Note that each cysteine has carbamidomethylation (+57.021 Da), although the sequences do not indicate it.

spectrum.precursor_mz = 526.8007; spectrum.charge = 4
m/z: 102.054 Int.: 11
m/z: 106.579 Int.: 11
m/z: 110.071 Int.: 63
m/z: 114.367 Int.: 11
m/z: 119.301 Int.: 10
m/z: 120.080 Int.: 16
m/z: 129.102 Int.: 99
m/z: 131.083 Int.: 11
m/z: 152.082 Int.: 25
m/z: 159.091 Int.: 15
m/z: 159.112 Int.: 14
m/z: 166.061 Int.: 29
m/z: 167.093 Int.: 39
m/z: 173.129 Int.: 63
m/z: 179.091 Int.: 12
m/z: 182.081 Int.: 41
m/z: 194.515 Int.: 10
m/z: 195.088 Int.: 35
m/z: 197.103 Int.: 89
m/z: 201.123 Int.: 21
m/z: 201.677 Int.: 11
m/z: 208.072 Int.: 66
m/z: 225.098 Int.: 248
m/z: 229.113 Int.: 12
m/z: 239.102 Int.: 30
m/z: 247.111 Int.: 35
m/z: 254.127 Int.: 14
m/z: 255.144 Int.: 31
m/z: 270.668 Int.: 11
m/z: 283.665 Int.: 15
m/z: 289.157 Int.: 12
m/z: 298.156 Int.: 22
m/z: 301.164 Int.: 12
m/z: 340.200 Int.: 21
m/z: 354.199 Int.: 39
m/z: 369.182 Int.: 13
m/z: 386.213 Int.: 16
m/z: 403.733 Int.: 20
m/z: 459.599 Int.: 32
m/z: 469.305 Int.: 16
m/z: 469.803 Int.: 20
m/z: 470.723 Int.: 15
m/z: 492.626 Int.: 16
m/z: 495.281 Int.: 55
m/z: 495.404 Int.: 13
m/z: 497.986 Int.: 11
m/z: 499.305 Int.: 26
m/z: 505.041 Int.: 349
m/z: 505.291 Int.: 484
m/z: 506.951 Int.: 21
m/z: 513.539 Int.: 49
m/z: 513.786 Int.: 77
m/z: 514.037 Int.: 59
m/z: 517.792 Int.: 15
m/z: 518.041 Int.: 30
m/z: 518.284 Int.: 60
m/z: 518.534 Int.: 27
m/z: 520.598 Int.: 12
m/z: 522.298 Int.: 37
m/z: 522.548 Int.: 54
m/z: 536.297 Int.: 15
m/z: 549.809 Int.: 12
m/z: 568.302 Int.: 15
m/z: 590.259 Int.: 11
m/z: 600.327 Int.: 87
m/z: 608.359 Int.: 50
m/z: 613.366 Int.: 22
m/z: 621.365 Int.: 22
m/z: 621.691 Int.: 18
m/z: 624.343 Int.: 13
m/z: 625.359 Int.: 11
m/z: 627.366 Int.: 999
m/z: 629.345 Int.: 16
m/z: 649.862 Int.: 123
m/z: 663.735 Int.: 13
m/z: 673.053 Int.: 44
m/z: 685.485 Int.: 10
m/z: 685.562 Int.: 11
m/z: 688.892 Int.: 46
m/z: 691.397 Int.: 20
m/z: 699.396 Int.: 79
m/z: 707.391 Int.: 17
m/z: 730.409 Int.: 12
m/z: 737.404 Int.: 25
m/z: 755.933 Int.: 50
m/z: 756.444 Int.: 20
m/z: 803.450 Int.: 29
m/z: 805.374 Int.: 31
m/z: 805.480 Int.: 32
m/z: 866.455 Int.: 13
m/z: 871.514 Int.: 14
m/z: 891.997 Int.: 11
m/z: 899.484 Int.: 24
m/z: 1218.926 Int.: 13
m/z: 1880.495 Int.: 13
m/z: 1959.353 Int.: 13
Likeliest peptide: SHGGRVIVVGSRGTIEINPR
Estimated confidence: 0.99
Mods: none | Molecular formula: C89H154N32O27 | Calculated mass: 2103.1661 Da | Intensity explained: 66% | Protein: Quinone oxidoreductase (CRYZ, Q08257) | Location: 238-257 | Protein's organism: Homo sapiens | Precursor neutral mass: 2103.174 Da
Annotated peaks:
y18 3+	627.366
y19 4+ isotope	505.291
y19 4+	505.041
b2	225.098
y12 2+	649.862
a2	197.103
y11 2+	600.327
y13 2+	699.396
H immonium	110.071
p-NH3 4+	522.548
y17 3+	608.359
y14 2+	755.933
y19 3+	673.053
int HG-CO	167.093
b7 2+	354.199
p-H2O 4+	522.298
int HG	195.088
y15 2+	805.480
y2-NH3	255.144
b16 2+	803.450
y4	499.305
y8	899.484
b8 2+	403.733
b7	707.391
y3	386.213
a3	254.127
y3-NH3	369.182
b15-NH3 2+	730.409
E immonium	102.054

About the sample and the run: Taxonomy: Homo sapiens. The experiment used HCD for fragmentation.